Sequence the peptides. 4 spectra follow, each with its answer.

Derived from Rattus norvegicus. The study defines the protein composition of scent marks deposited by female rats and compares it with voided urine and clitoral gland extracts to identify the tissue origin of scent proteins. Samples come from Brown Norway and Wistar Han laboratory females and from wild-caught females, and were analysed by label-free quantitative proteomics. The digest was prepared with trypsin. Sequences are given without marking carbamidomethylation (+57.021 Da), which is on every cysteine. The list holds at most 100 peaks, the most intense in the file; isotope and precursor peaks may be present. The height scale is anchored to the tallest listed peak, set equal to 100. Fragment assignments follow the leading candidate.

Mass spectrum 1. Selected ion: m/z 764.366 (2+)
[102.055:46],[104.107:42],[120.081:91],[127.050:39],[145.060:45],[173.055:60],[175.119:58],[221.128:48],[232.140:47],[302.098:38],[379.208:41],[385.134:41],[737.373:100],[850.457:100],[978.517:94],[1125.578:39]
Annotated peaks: 102.055 = imm E | 120.081 = imm F | 145.060 = a2 | 173.055 = b2 | 175.119 = y1 | 232.140 = y2 | 302.098 = b3 | 379.208 = y3 | 385.134 = b4-H2O | 737.373 = y6 | 850.457 = y7 | 978.517 = y8 | 1125.578 = y9
Assignment: DGETFQLMNLFGR
Conf.: 99%
PTMs: none | Theoretical neutral mass: 1526.7188 Da | Bond coverage: 9 of 12 | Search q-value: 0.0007 | Protein: Alpha-2u globulin (Mup5, Q9JJI2) | Organism: Rattus norvegicus | Stretches of unproven order: D1-G2, M8-L10

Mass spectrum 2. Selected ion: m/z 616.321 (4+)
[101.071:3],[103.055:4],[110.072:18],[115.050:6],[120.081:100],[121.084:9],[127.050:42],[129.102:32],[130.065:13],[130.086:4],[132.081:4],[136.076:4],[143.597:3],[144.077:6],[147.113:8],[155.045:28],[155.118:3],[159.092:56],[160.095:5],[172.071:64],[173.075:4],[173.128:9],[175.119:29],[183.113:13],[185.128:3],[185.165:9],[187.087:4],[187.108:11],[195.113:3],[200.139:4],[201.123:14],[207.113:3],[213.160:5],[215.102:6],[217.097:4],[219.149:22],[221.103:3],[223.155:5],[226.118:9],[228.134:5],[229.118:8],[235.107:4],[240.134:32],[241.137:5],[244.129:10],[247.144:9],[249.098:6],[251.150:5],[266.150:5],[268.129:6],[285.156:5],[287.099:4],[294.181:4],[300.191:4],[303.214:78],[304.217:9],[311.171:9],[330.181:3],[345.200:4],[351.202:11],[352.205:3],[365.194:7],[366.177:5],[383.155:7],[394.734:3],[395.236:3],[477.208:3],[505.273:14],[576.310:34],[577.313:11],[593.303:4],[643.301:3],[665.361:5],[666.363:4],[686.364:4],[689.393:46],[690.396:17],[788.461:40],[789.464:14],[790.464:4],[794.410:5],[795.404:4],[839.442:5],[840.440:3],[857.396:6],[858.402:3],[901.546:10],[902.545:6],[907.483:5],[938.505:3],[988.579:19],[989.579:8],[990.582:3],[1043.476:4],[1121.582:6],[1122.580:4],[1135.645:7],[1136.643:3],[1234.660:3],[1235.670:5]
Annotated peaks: 120.081 = imm F | 121.084 = imm F isotope | 143.597 = y2-NH3++ | 144.077 = a2 | 155.045 = b2-NH3 | 159.092 = imm W | 160.095 = imm W isotope | 172.071 = b2 | 173.075 = b2 isotope | 173.128 = internal SI-CO | 175.119 = y1 | 183.113 = internal SI-H2O | 185.128 = internal LA | 185.165 = internal IV-CO | 187.108 = internal DV-CO | 200.139 = internal NL-CO | 201.123 = internal SI | 207.113 = internal FS-CO | 213.160 = internal IV | 215.102 = internal DV | 217.097 = internal FS-H2O | 228.134 = internal NL | 229.118 = internal LD | 235.107 = internal FS | 244.129 = internal DK | 268.129 = b3-NH3 | 285.156 = b3 | 287.099 = internal NGD | 300.191 = internal SIV | 303.214 = y2 | 304.217 = y2 isotope | 345.200 = y6++ | 383.155 = b4-NH3 | 394.734 = y7++ | 395.236 = y7++ isotope | 505.273 = y4 | 576.310 = y5 | 577.313 = y5 isotope | 689.393 = y6 | 690.396 = y6 isotope | 788.461 = y7 | 789.464 = y7 isotope | 790.464 = y7 2nd isotope | 795.404 = y14-H2O++ | 901.546 = y8 | 902.545 = y8 isotope | 988.579 = y9 | 989.579 = y9 isotope | 990.582 = y9 2nd isotope | 1135.645 = y10 | 1136.643 = y10 isotope
Assignment: GNLDVDKLNGDWFSIVLASDKR
Conf.: 99%
PTMs: none | Theoretical neutral mass: 2461.2601 Da | Bond coverage: 11 of 21 | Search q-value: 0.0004 | Protein: RCG31930 (Mup4, A0A8I6A4R9) | Organism: Rattus norvegicus | Stretches of unproven order: G1-N2, D4-W12, S19-D20

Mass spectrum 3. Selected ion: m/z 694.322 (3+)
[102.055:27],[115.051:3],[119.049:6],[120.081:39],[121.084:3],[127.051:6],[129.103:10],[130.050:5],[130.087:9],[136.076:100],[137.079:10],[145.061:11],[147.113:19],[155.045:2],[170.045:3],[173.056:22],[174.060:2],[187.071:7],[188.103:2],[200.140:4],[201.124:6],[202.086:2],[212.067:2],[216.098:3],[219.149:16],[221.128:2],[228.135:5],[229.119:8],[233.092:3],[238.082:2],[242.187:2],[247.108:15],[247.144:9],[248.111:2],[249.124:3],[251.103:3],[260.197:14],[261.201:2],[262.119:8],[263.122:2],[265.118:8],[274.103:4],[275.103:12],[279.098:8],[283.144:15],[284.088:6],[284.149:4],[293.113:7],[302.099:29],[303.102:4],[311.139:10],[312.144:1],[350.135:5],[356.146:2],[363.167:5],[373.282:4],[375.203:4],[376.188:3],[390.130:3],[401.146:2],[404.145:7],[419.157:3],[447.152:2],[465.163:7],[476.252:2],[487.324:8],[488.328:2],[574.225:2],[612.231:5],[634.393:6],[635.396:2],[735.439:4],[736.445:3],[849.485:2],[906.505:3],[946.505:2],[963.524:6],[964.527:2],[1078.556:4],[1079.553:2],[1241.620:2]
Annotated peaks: 102.055 = imm E | 115.051 = internal GG | 120.081 = imm F | 121.084 = imm F isotope | 129.103 = y1-H2O | 130.087 = y1-NH3 | 136.076 = imm Y | 137.079 = imm Y isotope | 145.061 = a2 | 147.113 = y1 | 155.045 = b2-H2O | 173.056 = b2 | 174.060 = b2 isotope | 187.071 = internal GE | 188.103 = internal NT-CO | 200.140 = internal NI-CO | 201.124 = internal VE-CO | 216.098 = internal NT | 219.149 = internal FV-CO | 221.128 = internal TF-CO | 228.135 = internal NI | 229.119 = internal VE | 242.187 = y2-H2O | 247.144 = internal FV | 249.124 = internal TF | 251.103 = internal YD-CO | 260.197 = y2 | 261.201 = y2 isotope | 262.119 = internal FN | 263.122 = internal FN isotope | 265.118 = internal EY-CO | 274.103 = a3 | 275.103 = internal EY-H2O | 279.098 = internal YD | 283.144 = internal YF-CO | 284.088 = b3-H2O | 284.149 = internal YF-CO isotope | 293.113 = internal EY | 302.099 = b3 | 303.102 = b3 isotope | 311.139 = internal YF | 312.144 = internal YF isotope | 350.135 = internal GEY | 363.167 = internal NTF | 373.282 = y3 | 375.203 = internal FNI | 376.188 = internal FVE | 447.152 = b4-H2O | 465.163 = b4 | 476.252 = internal TFNI | 487.324 = y4 | 488.328 = y4 isotope | 612.231 = b5 | 634.393 = y5 | 635.396 = y5 isotope | 735.439 = y6 | 736.445 = y6 isotope | 849.485 = y7 | 906.505 = y8 | 946.505 = y9-NH3 | 963.524 = y9 | 964.527 = y9 isotope | 1078.556 = y10 | 1079.553 = y10 isotope | 1241.620 = y11
Assignment: DGEYFVEYDGGNTFNILK
Conf.: 99%
PTMs: none | Theoretical neutral mass: 2079.9426 Da | Bond coverage: 15 of 17 | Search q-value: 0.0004 | Stretches of unproven order: D1-G2, V6-E7

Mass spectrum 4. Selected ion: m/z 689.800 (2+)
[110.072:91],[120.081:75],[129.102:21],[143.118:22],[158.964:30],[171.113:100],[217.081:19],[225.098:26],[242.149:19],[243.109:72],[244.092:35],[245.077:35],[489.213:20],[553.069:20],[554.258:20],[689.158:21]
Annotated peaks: 110.072 = imm H | 120.081 = imm F | 143.118 = a2 | 171.113 = b2 | 217.081 = internal DE-CO | 225.098 = y2-H2O | 242.149 = b3 | 243.109 = y2 | 244.092 = internal GAD | 245.077 = internal DE | 489.213 = y4 | 554.258 = y5-CH4SO
Assignment: IGADEFQEM(ox)VHS
Conf.: 90%
PTMs: oxidation on M9 | Theoretical neutral mass: 1377.5871 Da | Bond coverage: 4 of 11 | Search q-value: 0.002 | Protein: Oncomodulin (Ocm, P02631) | Organism: Rattus norvegicus | Stretches of unproven order: I1-G2, D4-E8, M9-V10, H11-S12